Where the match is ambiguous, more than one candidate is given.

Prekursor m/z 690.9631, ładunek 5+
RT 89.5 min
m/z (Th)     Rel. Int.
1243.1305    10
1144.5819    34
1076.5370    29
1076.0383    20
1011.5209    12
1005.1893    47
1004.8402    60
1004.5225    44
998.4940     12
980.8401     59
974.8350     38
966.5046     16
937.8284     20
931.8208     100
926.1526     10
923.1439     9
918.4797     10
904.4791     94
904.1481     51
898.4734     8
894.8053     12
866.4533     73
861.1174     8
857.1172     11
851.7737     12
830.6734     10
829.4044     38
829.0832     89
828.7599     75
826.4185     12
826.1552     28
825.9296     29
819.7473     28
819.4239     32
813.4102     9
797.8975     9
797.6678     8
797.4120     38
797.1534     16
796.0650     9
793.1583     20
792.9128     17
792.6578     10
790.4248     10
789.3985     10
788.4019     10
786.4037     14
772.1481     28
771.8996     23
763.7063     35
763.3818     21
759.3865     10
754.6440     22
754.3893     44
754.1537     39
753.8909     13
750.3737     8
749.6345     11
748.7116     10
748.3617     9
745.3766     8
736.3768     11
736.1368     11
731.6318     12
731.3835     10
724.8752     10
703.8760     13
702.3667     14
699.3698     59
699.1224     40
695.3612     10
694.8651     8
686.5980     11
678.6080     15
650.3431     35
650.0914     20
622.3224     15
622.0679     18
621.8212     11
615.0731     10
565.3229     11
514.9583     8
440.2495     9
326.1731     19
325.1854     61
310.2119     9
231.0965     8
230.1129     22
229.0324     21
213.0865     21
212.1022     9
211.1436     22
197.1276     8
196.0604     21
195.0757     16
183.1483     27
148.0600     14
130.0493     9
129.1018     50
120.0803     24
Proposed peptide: KIWHHTFYNELRVAPEEHPVLLTEAPLNP
How sure: very likely
PTMs: none
Molecular formula: C161H240N42O43
Calculated mass: 3449.7884 Da
Bond coverage: 13 of 28
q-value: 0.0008
Observed mass: 3449.779 Da
Order not fixed by the main ion series: K1-H4, H5-R12, V13-A14, P15-E16, P19-V20, P26-L27, N28-P29
Explained peaks:
mz,ion
230.1129,y2
440.2495,y4
565.3229,b4
813.4102,b12²⁺
898.4734,b14²⁺
1011.5209,b16²⁺
1076.0383,b17²⁺
1144.5819,b18²⁺
763.3818,b18³⁺
828.7599,b20³⁺
866.4533,b21³⁺
904.1481,b22³⁺
937.8284,b23³⁺
980.8401,b24³⁺
1004.5225,b25³⁺
212.1022,y2-H2O
213.0865,y2-NH3
325.1854,y3-H2O
326.1731,y3-NH3
622.3224,y6-H2O
819.4239,y15-H2O²⁺
904.4791,y17-H2O²⁺
786.4037,b6-NH3
310.2119,internal PVL
120.0803,F immonium
1076.5370,b17²⁺ M+1

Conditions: Material from Homo sapiens was analysed. Recorded for this sample: material: frontal cortex; clinical group: Alzheimer's disease. Peptides were produced with Lys-N as the protease. Instrument used: Orbitrap Eclipse. Fragmentation used: HCD.